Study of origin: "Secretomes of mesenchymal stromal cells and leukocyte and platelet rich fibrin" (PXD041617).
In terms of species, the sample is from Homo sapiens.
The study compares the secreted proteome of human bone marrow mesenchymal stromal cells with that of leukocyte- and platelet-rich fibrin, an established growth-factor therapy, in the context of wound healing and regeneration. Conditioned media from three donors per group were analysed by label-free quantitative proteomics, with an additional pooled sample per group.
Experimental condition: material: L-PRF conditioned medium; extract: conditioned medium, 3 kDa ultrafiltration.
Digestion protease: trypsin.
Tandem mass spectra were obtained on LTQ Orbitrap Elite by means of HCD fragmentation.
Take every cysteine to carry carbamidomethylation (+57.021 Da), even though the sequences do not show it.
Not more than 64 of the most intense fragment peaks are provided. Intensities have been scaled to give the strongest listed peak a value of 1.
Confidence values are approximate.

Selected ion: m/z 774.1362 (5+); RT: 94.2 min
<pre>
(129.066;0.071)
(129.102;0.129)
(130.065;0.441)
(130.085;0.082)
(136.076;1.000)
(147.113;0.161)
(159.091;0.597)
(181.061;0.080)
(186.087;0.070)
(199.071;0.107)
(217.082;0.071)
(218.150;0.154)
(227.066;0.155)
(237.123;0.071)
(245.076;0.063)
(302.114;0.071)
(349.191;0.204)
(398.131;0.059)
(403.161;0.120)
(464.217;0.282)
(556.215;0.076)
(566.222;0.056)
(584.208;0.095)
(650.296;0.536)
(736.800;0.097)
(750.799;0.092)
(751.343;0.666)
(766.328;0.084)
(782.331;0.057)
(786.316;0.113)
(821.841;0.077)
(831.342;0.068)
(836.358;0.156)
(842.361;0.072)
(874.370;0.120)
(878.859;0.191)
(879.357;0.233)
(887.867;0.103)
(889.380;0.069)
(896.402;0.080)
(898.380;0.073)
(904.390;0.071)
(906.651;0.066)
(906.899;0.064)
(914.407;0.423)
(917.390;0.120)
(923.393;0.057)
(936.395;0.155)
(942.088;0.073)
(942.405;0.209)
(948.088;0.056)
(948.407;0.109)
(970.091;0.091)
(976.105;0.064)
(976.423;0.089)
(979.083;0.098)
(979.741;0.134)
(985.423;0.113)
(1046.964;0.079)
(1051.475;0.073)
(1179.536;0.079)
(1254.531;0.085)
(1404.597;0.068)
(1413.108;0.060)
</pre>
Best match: EDGGGWWYNRCHAANPNGRYYWGGQYTWDMAK - fairly high
PTMs: only the fixed ones
Formula: C174H228N50O49S2
Theoretical neutral mass: 3865.6328 Da
Precursor error: +3.1 ppm
Organism: Homo sapiens
Fragment ions: y1-H2O (129.102) | y1-NH3 (130.085) | immonium Y (136.076) | y1 (147.113) | immonium W (159.091) | internal-AN (186.087) | a2 (217.082) | y2 (218.150) | b2-H2O (227.066) | b2 (245.076) | internal-WD (302.114) | y3 (349.191) | b5-H2O (398.131) | internal-TWD (403.161) | y4 (464.217) | internal-YTWD (566.222) | b6-H2O (584.208) | y5 (650.296) | b12-H2O(2+) (750.799) | y6 (751.343) | b13-H2O(2+) (786.316) | b14-H2O(2+) (821.841) | b21(3+) (842.361) | b15-H2O(2+) (878.859) | b15-NH3(2+) (879.357) | b15(2+) (887.867) | y7-H2O (896.402) | b22(3+) (904.390) | y7 (914.407) | b23(3+) (923.393) | b16(2+) (936.395) | b24(3+) (942.405) | y17(2+) (1046.964) | b21-NH3(2+) (1254.531) | b24-NH3(2+) (1404.597) | b24(2+) (1413.108)